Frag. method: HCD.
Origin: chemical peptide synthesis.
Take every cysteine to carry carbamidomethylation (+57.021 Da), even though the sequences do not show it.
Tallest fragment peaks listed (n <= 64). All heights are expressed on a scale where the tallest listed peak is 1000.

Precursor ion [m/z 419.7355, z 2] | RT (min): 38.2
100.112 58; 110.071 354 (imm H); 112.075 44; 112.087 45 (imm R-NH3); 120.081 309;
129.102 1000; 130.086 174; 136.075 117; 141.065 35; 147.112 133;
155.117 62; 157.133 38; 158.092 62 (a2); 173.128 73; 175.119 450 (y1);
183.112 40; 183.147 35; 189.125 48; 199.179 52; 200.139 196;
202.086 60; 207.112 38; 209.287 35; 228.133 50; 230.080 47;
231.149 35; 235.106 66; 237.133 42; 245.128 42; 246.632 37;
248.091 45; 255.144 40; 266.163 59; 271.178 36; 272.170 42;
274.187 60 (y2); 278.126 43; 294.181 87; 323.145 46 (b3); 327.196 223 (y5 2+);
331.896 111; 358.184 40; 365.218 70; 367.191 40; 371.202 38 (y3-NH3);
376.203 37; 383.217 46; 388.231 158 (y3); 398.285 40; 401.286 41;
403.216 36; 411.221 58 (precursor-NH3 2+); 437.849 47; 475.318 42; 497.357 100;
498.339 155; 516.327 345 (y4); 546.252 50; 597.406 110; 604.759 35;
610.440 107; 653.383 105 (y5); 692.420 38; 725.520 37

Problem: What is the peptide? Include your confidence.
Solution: ANHKNVR (confidence 0.98)

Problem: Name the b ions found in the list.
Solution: b3.